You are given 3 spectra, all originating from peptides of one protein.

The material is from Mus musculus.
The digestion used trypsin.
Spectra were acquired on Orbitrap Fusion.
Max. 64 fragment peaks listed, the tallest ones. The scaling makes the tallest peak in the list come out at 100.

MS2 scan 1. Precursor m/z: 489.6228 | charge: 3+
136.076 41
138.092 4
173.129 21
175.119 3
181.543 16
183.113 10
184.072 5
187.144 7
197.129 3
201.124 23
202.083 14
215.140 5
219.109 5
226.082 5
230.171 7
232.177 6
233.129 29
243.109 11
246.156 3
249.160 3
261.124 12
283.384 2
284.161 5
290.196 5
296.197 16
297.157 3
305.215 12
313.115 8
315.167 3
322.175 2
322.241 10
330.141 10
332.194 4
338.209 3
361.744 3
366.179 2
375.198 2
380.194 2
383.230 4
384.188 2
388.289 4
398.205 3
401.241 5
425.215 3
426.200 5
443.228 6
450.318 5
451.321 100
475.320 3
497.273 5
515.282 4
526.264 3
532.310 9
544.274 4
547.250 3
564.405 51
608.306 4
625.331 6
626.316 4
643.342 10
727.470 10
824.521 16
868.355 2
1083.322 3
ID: VTLSNQPYIK[TMTpro]
How sure: 99%
Next best: none in contention
Fragment matches: 136.076: imm(Y); 173.129: a2; 183.113: b2-H2O; 184.072: int(SN-H2O); 187.144: int(TL-CO); 197.129: int(TL-H2O); 201.124: b2; 202.083: int(SN); 215.140: int(TL); 233.129: int(PY-CO); 243.109: int(NQ); 261.124: int(PY); 296.197: b3-H2O; 297.157: int(LSN-H2O); 305.215: whole tag; 315.167: int(LSN); 330.141: int(SNQ); 383.230: b4-H2O; 401.241: b4; 443.228: int(LSNQ); 451.321: y1; 497.273: b5-H2O; 515.282: b5; 564.405: y2; 625.331: b6-H2O; 626.316: b6-NH3; 643.342: b6; 727.470: y3; 824.521: y4

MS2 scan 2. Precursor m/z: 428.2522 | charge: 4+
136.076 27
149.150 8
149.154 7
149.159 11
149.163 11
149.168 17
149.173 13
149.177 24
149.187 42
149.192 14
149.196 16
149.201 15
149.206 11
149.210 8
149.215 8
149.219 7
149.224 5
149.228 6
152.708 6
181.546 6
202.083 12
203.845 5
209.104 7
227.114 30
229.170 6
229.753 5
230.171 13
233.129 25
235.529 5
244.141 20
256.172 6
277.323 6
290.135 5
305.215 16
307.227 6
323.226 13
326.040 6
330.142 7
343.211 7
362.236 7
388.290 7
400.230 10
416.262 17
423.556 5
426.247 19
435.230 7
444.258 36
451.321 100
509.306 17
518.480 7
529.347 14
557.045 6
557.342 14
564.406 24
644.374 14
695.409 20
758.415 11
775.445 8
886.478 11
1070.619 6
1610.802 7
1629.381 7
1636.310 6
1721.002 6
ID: SRVTLSNQPYIK[TMTpro]
How sure: 99%
Next best: none in contention
Fragment matches: 136.076: imm(Y); 227.114: b2-NH3; 244.141: b2; 305.215: whole tag; 330.142: int(SNQ); 343.211: b3; 416.262: a4; 426.247: b4-H2O; 435.230: b8-NH3 2+; 444.258: b4; 451.321: y1; 529.347: a5; 557.342: b5; 564.406: y2; 644.374: b6; 758.415: b7; 886.478: b8

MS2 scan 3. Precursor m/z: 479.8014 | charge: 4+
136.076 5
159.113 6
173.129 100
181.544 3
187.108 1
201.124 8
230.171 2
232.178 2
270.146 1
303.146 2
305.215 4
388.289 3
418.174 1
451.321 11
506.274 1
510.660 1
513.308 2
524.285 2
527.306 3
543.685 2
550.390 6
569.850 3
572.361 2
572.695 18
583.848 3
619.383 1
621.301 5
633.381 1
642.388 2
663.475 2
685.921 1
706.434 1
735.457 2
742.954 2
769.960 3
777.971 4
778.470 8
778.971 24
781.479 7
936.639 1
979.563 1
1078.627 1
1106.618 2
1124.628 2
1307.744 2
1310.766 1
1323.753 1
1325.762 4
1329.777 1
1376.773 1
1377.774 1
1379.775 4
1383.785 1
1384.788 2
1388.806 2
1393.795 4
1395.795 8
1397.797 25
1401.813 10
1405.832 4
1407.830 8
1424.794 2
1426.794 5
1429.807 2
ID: SISVYRDK[TMTpro]LVK[TMTpro]
How sure: 99%
Next best: none in contention
Fragment matches: 136.076: imm(Y); 159.113: int(SV-CO); 173.129: a2; 187.108: int(SV); 201.124: b2; 270.146: b3-H2O; 305.215: whole tag; 451.321: y1; 506.274: int(SVYR); 510.660: y7 3+; 543.685: y8 3+; 550.390: y2; 572.695: y9 3+; 663.475: y3

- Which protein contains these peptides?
  Thy-1 membrane glycoprotein (Thy1, P01831).

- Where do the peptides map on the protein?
  SRVTLSNQPYIK (77-88), VTLSNQPYIK (79-88), SISVYRDKLVK (120-130).

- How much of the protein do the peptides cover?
  Residue count: 23 covered of 162 total (14%).